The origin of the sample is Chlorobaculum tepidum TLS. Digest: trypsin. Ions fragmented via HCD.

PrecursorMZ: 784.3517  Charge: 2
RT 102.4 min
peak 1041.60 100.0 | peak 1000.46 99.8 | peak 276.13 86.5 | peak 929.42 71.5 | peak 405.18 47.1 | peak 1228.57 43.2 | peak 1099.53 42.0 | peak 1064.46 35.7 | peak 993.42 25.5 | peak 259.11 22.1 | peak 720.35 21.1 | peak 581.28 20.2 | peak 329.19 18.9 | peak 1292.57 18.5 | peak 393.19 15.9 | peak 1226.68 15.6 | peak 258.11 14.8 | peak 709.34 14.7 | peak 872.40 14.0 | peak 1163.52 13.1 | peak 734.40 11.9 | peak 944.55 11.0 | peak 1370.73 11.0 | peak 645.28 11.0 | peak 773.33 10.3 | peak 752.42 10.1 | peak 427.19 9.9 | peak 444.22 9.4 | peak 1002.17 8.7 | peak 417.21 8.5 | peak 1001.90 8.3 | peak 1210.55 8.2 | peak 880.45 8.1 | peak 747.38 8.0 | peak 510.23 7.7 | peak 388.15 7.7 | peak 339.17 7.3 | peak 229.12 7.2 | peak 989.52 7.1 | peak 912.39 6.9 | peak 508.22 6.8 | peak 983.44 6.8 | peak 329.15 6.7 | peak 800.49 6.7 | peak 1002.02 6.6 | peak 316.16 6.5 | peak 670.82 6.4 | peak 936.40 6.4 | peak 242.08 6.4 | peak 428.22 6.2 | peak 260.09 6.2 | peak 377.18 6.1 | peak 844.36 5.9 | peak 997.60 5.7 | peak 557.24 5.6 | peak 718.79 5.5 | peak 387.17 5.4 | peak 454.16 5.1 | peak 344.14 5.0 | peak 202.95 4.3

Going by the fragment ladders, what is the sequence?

Precursor record: m/z 784.3517 | charge 2+ | neutral mass 1566.689 Da.

Series: y; read from: C-terminus; start: water plus a proton (19.018):
y ion 393.19: +374.17 = an open gap
y ion 508.22: +115.03 = D
y ion 645.28: +137.06 = H
y ion 773.33: +128.05 = Q
y ion 936.40: +163.07 = Y
y ion 993.42: +57.02 = G
y ion 1064.46: +71.04 = A
y ion 1163.52: +99.06 = V
y ion 1292.57: +129.05 = E
Mass difference, last y ion to MH+: 275.13 = a gap that could be F + Q, or K + M(+15.99)

Reading the b ions from the N-terminus, with a proton (1.007) as the start:
b2 276.13: +275.12 = a gap that could be F + Q, or K + M(+15.99)
b3 405.18: +129.05 = E

Result: {275.12}EVAGYQHD{374.17}, incomplete where a mass is shown.

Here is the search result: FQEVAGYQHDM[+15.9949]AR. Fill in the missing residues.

The gap of 275.12 is FQ, calculated 275.127.
The gap of 374.17 is M[+15.9949]AR, calculated 374.174.
Calculated mass 1566.689 Da; observed 1566.689 Da.

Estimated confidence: 99%
Ion assignments: b2-NH3 at 259.11 | b2 at 276.13 | y3-CH4SO at 329.19 | a3 at 377.18 | y6++ at 387.17 | b3-NH3 at 388.15 | y3 at 393.19 | b3 at 405.18 | internal QEVA at 428.22 | y4-CH4SO at 444.22 | y4 at 508.22 | y5-CH4SO at 581.28 | y5 at 645.28 | y6-CH4SO at 709.34 | y6 at 773.33 | y7-CH4SO at 872.40 | y8-CH4SO at 929.42 | y7 at 936.40 | y8 at 993.42 | y9-CH4SO at 1000.46 | y9 at 1064.46 | y10-CH4SO at 1099.53 | y10 at 1163.52 | y11-CH4SO at 1228.57 | y11 at 1292.57